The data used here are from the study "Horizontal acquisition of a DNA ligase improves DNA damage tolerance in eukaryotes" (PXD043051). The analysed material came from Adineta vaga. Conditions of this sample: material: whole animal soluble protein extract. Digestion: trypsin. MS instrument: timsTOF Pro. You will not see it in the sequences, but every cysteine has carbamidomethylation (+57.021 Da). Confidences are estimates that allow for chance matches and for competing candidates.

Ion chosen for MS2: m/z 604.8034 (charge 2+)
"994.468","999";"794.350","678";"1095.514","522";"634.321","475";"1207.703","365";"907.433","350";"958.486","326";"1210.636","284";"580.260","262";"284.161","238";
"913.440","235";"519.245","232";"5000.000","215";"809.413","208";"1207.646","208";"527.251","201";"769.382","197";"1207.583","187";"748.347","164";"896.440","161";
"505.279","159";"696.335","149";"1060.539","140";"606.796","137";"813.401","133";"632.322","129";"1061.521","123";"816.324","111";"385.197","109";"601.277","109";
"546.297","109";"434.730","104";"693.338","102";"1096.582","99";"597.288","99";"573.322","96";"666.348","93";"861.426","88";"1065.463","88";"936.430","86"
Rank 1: ITSLCEFNPK
Match probability: 99%
Modified residues: only the fixed ones; Formula: C53H85N13O17S; Error: +1.3 ppm; Backbone bonds with an ion: 6 of 9; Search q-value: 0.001; Precursor neutral mass: 1207.592 Da
Peaks accounted for: [(505.279, "y(4)"), (634.321, "y(5)"), (794.350, "y(6)"), (907.433, "y(7)"), (994.468, "y(8)"), (1095.514, "y(9)"), (284.161, "b(3)-H2O")]